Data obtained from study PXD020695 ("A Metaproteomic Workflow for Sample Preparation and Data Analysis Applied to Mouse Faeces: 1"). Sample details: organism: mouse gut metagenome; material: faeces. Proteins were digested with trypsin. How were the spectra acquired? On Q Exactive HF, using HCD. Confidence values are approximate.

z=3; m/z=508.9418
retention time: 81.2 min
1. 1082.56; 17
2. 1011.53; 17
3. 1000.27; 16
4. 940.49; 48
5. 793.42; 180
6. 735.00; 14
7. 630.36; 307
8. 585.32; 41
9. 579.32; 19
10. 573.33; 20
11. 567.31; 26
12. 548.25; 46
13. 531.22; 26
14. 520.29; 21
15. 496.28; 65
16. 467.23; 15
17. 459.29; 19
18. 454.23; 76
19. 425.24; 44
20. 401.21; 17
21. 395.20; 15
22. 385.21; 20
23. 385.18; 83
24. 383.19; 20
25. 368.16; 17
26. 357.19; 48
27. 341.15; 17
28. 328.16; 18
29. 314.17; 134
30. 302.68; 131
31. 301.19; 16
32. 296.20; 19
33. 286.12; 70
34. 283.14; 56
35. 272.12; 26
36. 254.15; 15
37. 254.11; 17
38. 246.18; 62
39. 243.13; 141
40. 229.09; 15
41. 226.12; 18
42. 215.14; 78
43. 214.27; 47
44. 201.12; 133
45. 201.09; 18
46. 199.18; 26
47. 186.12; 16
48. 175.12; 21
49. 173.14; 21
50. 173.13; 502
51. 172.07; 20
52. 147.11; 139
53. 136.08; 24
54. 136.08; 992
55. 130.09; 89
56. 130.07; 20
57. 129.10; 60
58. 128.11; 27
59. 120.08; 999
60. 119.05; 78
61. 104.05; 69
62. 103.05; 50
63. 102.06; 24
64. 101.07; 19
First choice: SIIEAAFYGNNVVK
Assignment confidence: very high, 99%
Elemental formula: C70H109N17O21
Precursor error: +3.4 ppm
Share of listed intensity explained: 81%
Bond coverage: 11 of 13
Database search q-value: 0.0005
Stretches of unproven order: S1-I2, I3-E4
Annotated peaks: Imm-E 102.06; Imm-F 120.08; y1-H2O+ 129.10; y1-NH3+ 130.09; Imm-Y 136.08; y1+ 147.11; internal-GN 172.07; y3++ 173.13; internal-EA 201.09; b2+ 201.12; internal-IE-CO 215.14; internal-NN 229.09; internal-IE 243.13; y2+ 246.18; internal-EAA-H2O 254.11; internal-EAA 272.12; internal-GNN 286.12; b3-H2O+ 296.20; internal-IEA 314.17; internal-FYG 368.16; internal-GNNV 385.18; internal-IEAA 385.21; b4-H2O+ 425.24; y4+ 459.29; b5-H2O+ 496.28; b6-H2O+ 567.31; y5+ 573.33; b6+ 585.32; y6+ 630.36; y7+ 793.42; y8+ 940.49; y9+ 1011.53; y10+ 1082.56